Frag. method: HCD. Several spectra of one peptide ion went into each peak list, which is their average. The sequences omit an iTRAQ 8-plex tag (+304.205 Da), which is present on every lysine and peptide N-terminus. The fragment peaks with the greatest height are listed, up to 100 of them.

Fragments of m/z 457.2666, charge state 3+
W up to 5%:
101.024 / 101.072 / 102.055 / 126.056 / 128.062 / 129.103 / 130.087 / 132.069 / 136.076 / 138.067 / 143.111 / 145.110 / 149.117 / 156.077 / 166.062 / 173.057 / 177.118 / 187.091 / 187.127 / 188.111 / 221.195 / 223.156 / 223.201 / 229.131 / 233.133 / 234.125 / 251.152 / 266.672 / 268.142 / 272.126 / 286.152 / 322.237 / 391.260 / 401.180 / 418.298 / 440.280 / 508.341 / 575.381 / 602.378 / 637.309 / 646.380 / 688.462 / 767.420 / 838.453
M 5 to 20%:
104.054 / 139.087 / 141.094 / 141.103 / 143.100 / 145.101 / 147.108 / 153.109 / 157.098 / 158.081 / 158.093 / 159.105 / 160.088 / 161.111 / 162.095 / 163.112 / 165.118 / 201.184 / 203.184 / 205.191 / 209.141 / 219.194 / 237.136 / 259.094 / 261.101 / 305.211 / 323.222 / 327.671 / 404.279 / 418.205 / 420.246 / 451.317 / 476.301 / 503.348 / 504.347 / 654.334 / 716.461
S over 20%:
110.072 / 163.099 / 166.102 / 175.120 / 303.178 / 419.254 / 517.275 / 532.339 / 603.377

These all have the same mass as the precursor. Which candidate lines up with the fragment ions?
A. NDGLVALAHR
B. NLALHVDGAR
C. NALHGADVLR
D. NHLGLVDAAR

B, peptide NLALHVDGAR.

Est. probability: 99%
Peak labels:
175.120,y1
303.178,y3
418.205,y4
517.275,y5
654.334,y6
327.671,y6²⁺
767.420,y7
838.453,y8
419.254,b1
532.339,b2
603.377,b3
716.461,b4
158.093,y1-NH3
229.131,y2-NH3
286.152,y3-NH3
401.180,y4-NH3
637.309,y6-NH3
391.260,a1
504.347,a2
575.381,a3
688.462,a4
173.057,int DG
209.141,int HV-CO
223.156,int LH-CO
237.136,int HV
251.152,int LH
272.126,int VDG
110.072,H immonium
305.211,intact tag